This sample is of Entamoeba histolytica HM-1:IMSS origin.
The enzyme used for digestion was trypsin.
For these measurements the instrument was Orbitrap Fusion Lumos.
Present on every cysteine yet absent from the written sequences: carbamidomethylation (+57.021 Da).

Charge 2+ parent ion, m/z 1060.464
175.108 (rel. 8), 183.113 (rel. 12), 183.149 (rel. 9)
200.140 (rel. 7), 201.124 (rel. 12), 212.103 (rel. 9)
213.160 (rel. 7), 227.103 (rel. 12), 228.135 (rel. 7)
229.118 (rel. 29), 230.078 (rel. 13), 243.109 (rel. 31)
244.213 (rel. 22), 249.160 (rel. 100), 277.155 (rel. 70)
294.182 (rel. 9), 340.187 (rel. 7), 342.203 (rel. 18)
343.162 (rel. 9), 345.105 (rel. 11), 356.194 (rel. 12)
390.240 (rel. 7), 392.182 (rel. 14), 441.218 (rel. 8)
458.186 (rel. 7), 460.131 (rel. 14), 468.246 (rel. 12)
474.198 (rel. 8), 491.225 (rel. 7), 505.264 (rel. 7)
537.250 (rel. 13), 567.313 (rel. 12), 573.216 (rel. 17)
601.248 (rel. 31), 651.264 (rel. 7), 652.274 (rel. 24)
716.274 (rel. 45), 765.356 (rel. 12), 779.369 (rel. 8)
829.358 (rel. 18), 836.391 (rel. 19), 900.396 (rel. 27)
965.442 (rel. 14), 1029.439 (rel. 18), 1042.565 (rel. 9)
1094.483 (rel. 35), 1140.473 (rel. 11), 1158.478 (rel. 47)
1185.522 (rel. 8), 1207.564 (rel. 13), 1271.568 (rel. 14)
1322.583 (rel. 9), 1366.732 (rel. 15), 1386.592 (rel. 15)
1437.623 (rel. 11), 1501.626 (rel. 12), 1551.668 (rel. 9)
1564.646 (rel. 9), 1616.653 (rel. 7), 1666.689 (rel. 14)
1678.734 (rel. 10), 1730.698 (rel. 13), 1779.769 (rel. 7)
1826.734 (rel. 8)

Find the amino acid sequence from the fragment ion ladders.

For the precursor at m/z 1060.464 in charge state 2+, the neutral mass is 2118.913 Da.

y series, read from the C-terminus, starting from water plus a proton (19.018):
y2 294.182: +275.164 = perhaps F + K (order unknown)
y3 441.218: +147.036 = M(+15.99)
y4 601.248: +160.030 = C(+57.02)
y5 716.274: +115.026 = D
y6 829.358: +113.084 = L/I
y7 900.396: +71.038 = A
y8 1029.439: +129.043 = E
y9 1158.478: +129.039 = E
y10 1271.568: +113.090 = L/I
y11 1386.592: +115.024 = D
y12 1501.626: +115.034 = D
y14 1730.698: +229.072 = perhaps D + N (order unknown)
Remainder from the last y ion to MH+: 389.22 = an unassigned stretch

We read the b series from the N-terminus, starting from a proton (1.007):
b2 277.155: +276.148 = perhaps L/I + Y (order unknown)
b3 390.240: +113.085 = L/I
b4 505.264: +115.024 = D
b(n) 1826.734: +1321.470 = an unassigned stretch
Subtract the last b ion from the whole peptide (MH+, less water): 275.18 = perhaps F + K (order unknown)

From b 505.264, y 1501.626 and the neutral mass: 114.04 = N

These steps get as far as [276.148]LDNDDLEEALDCM[Oxidation][275.164], leaving the gaps open. Any L could be I.

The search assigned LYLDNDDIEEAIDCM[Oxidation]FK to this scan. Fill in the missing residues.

276.148 Da is LY, whose residues add up to 276.147.
275.164 Da is FK, whose residues add up to 275.163.
The peptide's calculated mass is 2118.913 Da.

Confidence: very high
Explained peaks:
ion	m/z
internal-LD-CO	201.124
internal-LD	229.118
internal-DN	230.078
a2	249.160
b2	277.155
y2	294.182
internal-LDN	343.162
internal-DND	345.105
b3	390.240
internal-YLD	392.182
y3	441.218
internal-LDND	458.186
internal-DNDD	460.131
b4	505.264
y4-CH4SO	537.250
y4	601.248
y5-CH4SO	652.274
y5	716.274
y6-CH4SO	765.356
y6	829.358
y7	900.396
y8-CH4SO	965.442
y8	1029.439
y9-CH4SO	1094.483
y9-H2O	1140.473
y9	1158.478
y10-CH4SO	1207.564
y10	1271.568
y11	1386.592
y12-CH4SO	1437.623
y12	1501.626
y13-CH4SO	1551.668
y14-CH4SO	1666.689
y14	1730.698
y15-CH4SO	1779.769
b15	1826.734